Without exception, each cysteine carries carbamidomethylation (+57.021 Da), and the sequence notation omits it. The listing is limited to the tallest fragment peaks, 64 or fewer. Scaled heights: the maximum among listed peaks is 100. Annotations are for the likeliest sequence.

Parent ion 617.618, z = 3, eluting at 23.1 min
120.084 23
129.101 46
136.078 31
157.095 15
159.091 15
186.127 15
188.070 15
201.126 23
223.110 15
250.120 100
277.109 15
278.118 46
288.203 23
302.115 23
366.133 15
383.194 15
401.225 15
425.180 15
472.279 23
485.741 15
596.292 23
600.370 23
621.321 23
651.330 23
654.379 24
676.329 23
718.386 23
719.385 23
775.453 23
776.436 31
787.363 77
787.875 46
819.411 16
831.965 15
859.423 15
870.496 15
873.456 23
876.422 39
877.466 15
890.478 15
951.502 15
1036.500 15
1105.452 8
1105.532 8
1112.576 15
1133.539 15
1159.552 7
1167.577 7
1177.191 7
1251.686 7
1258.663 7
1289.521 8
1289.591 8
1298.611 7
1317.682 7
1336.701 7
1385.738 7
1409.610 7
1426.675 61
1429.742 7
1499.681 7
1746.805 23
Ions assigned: 472.279 is y4, 600.370 is y5, 1036.500 is y8, 1426.675 is y11, 787.363 is y12^2, 278.118 is b2, 425.180 is b3, 129.101 is y1-18, 1133.539 is y9-17, 250.120 is a2, 120.084 is imm(F), 136.078 is imm(Y)
Best match: NYFFENCEFKPVEK
Chance of being right: 90%
Modifications: only the fixed ones | Elemental formula: C86H119N19O25S | Theoretical neutral mass: 1849.8345 Da | Intensity explained: 37% | Cleavages seen: 5 of 13 | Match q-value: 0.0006 | Observed mass: 1849.832 Da

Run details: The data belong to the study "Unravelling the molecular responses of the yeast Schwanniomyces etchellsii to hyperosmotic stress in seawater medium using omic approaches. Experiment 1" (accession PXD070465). Sample conditions: organism: Schwanniomyces etchellsii; strain: CECT 11406; material: yeast cells. The protease here was trypsin. Spectrometer: TripleTOF 6600+.